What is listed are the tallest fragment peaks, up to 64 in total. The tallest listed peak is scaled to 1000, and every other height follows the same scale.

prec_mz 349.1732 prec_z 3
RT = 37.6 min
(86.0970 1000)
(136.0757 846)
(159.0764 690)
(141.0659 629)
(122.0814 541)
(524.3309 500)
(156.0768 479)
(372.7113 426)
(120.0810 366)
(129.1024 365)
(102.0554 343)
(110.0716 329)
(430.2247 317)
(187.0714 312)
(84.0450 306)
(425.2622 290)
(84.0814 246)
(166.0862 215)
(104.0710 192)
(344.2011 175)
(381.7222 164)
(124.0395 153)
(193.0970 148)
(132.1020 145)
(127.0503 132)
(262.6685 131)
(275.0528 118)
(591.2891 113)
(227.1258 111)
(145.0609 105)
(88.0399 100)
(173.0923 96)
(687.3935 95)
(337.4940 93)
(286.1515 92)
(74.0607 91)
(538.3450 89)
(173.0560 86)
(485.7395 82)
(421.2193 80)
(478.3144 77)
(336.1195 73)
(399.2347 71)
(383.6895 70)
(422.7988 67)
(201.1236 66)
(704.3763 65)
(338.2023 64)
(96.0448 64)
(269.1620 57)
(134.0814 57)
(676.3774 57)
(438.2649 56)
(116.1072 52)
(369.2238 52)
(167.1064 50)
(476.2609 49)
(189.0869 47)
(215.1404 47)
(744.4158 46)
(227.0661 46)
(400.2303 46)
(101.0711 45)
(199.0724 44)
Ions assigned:
mz,ion
156.08,y1
269.16,y2
425.26,y3
524.33,y4
262.67,y4 2+
687.39,y5
344.20,y5 2+
744.42,y6
372.71,y6 2+
430.22,y7 2+
187.07,b2
421.22,y7-H2O 2+
485.74,y8-H2O 2+
159.08,a2
145.06,int(DG-CO)
173.06,int(DG)
336.12,int(DGY)
476.26,int(GYVR)
84.05,imm(E-H2O)
86.10,imm(L/I)
88.04,imm(D)
102.06,imm(E)
110.07,imm(H)
136.08,imm(Y)
Peptide candidates: {"GEDGYVRIH": "99%"}
Modified residues: none; Molecular formula: C45H68N14O15; Precursor mass error: -1.0 ppm; Matched intensity: 57%; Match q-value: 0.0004; Taxon: Homo sapiens; Order taken from the database: G1-E2

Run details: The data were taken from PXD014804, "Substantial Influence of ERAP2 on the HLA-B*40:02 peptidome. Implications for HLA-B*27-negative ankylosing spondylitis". organism=Homo sapiens. Conditions of this sample: strain: HMy2.C1R transfected with HLA-B*40:02; material: B lymphoblastoid cells; extract: HLA class I-bound peptides (W6/32 immunoaffinity, acid elution). The spectra come from peptides that were not subjected to protease digestion. Peptides were fragmented with HCD and the spectra were recorded on Q Exactive.